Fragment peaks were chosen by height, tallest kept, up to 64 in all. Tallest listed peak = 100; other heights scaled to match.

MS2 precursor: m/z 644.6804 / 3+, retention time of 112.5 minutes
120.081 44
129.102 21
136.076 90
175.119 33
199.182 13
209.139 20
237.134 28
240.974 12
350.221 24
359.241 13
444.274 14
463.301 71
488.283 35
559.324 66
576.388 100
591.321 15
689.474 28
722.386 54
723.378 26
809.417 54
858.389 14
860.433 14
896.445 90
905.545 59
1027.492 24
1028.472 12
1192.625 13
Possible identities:
1. HVLIILTDMSSYAEALR (confident)
Mods: none
Chemical formula: C86H142N22O26S
Monoisotopic mass: 1931.0186 Da
Mass error: +0.4 ppm
Backbone bonds with an ion: 13 of 16
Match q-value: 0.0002
Observed mass: 1931.019 Da
Stretches of unproven order: H1-V2, T7-D8, A15-L16
Annotation:
175.119: y1 +R
359.241: y3 +AL
488.283: y4 +E
559.324: y5 +A
722.386: y6 +Y
809.417: y7 +S
896.445: y8 +S
1027.492: y9 +M
237.134: b2 +HV
350.221: b3 +L
463.301: b4 +I
576.388: b5 +I
689.474: b6 +L
905.545: b8 +TD
444.274: b8-H2O++
209.139: a2
136.076: immonium Y

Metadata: The digestion used trypsin. The spectra were recorded on Q Exactive HF.